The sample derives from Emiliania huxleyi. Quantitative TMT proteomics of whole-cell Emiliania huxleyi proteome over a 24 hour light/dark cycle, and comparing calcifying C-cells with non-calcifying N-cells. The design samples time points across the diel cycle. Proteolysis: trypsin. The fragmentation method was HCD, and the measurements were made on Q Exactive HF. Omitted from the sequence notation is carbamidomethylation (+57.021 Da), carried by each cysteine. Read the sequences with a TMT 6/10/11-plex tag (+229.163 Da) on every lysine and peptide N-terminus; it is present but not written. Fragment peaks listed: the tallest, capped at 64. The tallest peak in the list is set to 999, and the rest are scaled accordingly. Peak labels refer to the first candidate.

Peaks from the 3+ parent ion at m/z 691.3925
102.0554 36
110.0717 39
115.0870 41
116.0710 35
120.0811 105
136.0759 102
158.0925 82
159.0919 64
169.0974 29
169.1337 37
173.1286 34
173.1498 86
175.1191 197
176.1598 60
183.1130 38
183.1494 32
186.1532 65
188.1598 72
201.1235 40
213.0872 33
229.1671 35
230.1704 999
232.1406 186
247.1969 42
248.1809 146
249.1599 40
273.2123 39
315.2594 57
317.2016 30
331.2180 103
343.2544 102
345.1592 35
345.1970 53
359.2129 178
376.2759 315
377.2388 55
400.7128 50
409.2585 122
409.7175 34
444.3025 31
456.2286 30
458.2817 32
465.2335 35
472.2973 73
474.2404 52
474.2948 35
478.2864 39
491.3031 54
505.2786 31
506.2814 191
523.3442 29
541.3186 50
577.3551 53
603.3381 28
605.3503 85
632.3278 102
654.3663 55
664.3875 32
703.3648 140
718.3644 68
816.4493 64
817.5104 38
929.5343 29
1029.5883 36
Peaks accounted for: 175.1191 is y1, 232.1406 is y2, 817.5104 is y5, 409.2585 is y5^2+, 1029.5883 is y7, 359.2129 is b1, 472.2973 is b2, 632.3278 is b3, 703.3648 is b4, 816.4493 is b5, 929.5343 is b6, 158.0925 is y1-NH3, 331.2180 is a1, 444.3025 is a2, 345.1592 is int LCA, 102.0554 is imm(E), 230.1704 is whole tag
ID: ELCAILNPDKVEGR
Confidence: 99%
Calculated monoisotopic mass: 2071.1502 Da
Error: +2.7 ppm
Matched intensity: 47%
Bond coverage: 10 of 13
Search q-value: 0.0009